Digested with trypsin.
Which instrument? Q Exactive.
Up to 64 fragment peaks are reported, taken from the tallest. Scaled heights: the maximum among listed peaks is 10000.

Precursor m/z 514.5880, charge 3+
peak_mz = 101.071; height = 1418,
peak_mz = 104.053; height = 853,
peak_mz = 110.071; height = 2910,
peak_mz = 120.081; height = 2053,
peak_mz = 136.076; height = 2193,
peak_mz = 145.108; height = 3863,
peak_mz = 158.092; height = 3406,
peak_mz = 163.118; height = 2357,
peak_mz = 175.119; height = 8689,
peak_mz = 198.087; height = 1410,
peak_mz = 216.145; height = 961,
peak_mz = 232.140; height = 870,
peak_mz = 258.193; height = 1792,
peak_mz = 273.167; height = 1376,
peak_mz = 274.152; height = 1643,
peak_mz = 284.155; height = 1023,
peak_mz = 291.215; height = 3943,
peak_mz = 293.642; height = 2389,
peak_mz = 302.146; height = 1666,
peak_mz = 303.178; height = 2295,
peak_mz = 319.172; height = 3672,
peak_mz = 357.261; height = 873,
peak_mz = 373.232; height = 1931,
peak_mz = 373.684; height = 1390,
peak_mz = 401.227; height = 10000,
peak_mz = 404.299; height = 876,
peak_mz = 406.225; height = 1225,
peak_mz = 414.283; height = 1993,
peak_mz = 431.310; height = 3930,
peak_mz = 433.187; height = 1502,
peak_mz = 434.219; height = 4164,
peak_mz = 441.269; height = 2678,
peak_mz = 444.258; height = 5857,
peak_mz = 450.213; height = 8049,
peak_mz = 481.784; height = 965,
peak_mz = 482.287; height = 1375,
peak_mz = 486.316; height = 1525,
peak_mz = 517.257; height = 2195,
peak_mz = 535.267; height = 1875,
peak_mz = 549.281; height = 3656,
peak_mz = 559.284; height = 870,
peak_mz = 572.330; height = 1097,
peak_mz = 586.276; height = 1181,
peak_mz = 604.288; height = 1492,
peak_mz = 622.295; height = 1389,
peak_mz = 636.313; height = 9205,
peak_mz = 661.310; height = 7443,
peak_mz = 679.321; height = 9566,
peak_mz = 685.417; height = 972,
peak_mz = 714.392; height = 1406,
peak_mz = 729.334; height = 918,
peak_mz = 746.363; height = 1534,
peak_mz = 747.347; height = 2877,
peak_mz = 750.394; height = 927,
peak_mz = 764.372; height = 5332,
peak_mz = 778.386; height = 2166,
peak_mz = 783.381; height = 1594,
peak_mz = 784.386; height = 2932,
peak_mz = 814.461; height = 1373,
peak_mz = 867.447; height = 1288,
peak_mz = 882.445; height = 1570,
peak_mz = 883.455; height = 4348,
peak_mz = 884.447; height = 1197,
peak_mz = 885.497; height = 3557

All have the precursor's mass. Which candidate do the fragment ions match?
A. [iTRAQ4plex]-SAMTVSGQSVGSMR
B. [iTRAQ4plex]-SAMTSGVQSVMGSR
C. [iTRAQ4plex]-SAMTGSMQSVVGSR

Answer: B ([iTRAQ4plex]-SAMTSGVQSVMGSR).

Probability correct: 99%
Labelled peaks: 175.119 [y1], 319.172 [y3], 450.213 [y4], 549.281 [y5], 636.313 [y6], 764.372 [y7], 232.140 [b1], 303.178 [b2], 434.219 [b3], 535.267 [b4], 622.295 [b5], 679.321 [b6], 778.386 [b7], 158.092 [y1-NH3], 302.146 [y3-NH3], 433.187 [y4-NH3], 746.363 [y7-H2O], 747.347 [y7-NH3], 373.684 [y7-H2O++], 517.257 [b4-H2O], 604.288 [b5-H2O], 661.310 [b6-H2O], 406.225 [a3], 750.394 [a7], 101.071 [Imm-Q], 104.053 [Imm-M], 145.108 [whole tag]